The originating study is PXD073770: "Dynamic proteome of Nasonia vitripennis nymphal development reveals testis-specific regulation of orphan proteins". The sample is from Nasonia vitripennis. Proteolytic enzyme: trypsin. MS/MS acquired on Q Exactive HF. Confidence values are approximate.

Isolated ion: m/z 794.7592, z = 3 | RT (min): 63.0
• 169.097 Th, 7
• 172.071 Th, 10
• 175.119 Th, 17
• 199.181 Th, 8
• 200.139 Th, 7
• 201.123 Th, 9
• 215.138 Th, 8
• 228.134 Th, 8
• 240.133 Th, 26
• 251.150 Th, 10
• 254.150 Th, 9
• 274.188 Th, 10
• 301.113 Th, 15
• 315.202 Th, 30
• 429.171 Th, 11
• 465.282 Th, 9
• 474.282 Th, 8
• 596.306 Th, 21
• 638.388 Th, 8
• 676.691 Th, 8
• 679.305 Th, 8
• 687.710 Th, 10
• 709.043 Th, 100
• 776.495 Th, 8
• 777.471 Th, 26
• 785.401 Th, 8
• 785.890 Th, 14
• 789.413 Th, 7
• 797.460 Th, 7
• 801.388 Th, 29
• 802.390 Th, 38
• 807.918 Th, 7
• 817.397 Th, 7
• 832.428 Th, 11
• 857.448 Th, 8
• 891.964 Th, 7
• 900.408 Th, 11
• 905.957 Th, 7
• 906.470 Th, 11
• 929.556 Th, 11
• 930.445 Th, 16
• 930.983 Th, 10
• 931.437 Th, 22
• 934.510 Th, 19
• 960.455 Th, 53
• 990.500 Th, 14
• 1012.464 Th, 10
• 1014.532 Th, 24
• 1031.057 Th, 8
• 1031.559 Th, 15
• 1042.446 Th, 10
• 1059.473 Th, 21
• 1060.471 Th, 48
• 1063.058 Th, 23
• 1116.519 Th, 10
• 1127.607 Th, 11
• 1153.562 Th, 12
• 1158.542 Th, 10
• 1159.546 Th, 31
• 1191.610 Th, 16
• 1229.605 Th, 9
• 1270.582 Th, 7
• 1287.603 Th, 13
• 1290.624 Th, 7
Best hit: EKPPAFVATLHPM(+15.99)TVVEGFPAK
Estimated confidence: 60%
Precursor neutral mass: 2381.256 Da
Fragment ions: 169.097 b3-H2O^2, 200.139 y2-H2O, 201.123 y2-NH3, 240.133 b2-H2O, 315.202 y3, 596.306 y11^2, 676.691 y19^3, 709.043 y20^3, 1014.532 y19^2, 1031.057 y20-CH4SO^2, 1031.559 y20-CH4SO^2+i, 1063.058 y20^2, 1127.607 y11-CH4SO, 1191.610 y11
Likely interfering peptide: NGEQVEEPDDWLR (2+), giving 172.071 b2, 175.119 y1, 301.113 b3, 429.171 b4, 474.282 y3, 801.388 y6, 1059.473 y8, 1158.542 y9